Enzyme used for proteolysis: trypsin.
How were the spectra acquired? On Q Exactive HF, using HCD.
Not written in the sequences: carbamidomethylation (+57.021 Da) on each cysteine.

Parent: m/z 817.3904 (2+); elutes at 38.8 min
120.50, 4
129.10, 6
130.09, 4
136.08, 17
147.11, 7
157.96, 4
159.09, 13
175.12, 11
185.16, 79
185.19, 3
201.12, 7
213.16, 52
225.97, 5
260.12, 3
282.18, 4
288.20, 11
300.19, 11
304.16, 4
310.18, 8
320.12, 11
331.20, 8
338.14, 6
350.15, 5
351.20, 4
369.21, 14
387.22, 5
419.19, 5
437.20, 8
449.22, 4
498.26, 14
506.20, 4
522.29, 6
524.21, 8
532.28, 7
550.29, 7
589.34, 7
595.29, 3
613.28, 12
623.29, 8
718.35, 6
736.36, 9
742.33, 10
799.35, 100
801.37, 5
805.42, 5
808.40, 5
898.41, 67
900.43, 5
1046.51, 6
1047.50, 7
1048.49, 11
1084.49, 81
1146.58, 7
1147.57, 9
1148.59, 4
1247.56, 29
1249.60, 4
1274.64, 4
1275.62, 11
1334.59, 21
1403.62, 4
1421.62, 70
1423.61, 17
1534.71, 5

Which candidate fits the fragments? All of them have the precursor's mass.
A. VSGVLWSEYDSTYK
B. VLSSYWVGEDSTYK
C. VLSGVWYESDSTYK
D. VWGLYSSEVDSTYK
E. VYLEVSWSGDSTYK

Final answer: B, VLSSYWVGEDSTYK. The number of matched b and y ions is 5 for A, 17 for B, 10 for C, 5 for D and 5 for E.

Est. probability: 99%
Labelled peaks: y1-H2O 129.10, y1-NH3 130.09, Y immonium 136.08, y1 147.11, W immonium 159.09, a2 185.16, internal LS 201.12, b2 213.16, b3-H2O 282.18, b3 300.19, y2 310.18, internal SSY-H2O 320.12, internal SSY 338.14, internal YW 350.15, b4-H2O 369.21, b4 387.22, internal YWV 449.22, y4 498.26, a5 522.29, internal SSYW 524.21, b5-H2O 532.28, b5 550.29, y5 613.28, b6-H2O 718.35, b6 736.36, y6 742.33, y7 799.35, y8 898.41, y9 1084.49, y10 1247.56, y11 1334.59, y12-H2O 1403.62, y12 1421.62, y13 1534.71